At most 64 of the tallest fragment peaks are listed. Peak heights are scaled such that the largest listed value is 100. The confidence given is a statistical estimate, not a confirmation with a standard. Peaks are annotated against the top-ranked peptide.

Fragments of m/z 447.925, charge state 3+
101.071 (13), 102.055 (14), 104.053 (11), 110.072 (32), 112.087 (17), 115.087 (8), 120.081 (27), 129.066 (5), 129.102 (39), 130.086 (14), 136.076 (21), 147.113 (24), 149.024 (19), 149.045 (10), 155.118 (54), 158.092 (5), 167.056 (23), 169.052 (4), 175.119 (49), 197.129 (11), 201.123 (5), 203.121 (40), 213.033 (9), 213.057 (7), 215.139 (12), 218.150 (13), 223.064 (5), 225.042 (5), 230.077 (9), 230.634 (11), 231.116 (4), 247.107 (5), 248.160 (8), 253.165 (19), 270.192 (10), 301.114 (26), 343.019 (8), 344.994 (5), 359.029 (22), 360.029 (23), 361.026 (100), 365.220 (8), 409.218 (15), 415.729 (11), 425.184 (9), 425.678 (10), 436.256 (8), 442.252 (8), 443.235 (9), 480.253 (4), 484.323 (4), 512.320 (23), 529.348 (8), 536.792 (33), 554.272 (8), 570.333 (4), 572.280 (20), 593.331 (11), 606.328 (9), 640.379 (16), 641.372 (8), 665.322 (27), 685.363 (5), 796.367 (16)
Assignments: 101.071 [immonium Q]; 102.055 [immonium E]; 112.087 [immonium R-17]; 158.092 [y1-17]; 175.119 [y1]; 230.634 [y3^2+]; 253.165 [b2-17]; 270.192 [b2]; 415.729 [y6^2+]; 442.252 [p-17^3+]; 443.235 [y3-17]; 480.253 [y7^2+]; 484.323 [a4]; 512.320 [b4]; 536.792 [y8^2+]; 572.280 [y4-17]; 606.328 [y9-17^2+]; 640.379 [b5]; 685.363 [y5-17]
Best hit: LRLEQIERER (confidence 99%)
Molecular formula: C56H100N20O18 | Monoisotopic mass: 1340.7524 Da | Share of listed intensity explained: 27% | Backbone bonds with an ion: 6 of 9 | Measured neutral mass: 1340.753 Da | Residues the ladder does not order: L1-R2, I6-E7, R8-E9

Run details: This sample is of Dreissena polymorpha origin. The enzyme used for digestion was trypsin. The measurements were made on Q Exactive HF.